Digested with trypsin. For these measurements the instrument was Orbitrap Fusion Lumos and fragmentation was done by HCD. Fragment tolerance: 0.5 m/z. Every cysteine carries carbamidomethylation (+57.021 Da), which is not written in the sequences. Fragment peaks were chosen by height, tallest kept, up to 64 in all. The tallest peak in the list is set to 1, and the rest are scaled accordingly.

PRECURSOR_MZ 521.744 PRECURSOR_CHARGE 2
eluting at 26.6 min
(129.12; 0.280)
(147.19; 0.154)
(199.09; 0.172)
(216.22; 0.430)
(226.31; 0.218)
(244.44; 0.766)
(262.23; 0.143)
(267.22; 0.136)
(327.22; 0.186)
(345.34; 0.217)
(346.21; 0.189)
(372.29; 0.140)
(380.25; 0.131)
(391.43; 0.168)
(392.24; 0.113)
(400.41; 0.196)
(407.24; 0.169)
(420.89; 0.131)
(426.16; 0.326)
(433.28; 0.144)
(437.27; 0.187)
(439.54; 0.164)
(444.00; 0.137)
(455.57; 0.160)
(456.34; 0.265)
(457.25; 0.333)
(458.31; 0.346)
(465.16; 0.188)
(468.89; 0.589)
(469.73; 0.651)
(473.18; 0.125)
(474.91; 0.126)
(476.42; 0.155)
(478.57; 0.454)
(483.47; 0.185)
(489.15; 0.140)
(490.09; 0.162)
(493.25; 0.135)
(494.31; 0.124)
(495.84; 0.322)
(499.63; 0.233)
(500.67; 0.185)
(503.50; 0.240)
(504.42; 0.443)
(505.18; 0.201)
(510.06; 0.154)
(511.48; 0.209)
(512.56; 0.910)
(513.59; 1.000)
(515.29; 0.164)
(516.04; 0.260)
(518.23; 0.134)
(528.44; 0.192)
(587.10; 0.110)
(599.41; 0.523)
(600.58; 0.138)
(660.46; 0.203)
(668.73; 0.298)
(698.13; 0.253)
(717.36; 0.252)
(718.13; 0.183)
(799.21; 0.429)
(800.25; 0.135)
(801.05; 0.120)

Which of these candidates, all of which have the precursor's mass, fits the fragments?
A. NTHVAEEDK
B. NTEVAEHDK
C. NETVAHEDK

Option C, NETVAHEDK.

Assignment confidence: confident
Annotation: 512.56 is precursor-18^2; 244.44 is b2; 599.41 is y5; 216.22 is a2; 799.21 is y7; 129.12 is y1-18; 226.31 is b2-18; 345.34 is b3; 400.41 is y7^2; 528.44 is y4; 327.22 is b3-18; 515.29 is b5; 147.19 is y1; 262.23 is y2; 600.58 is y5 isotope; 800.25 is y7 isotope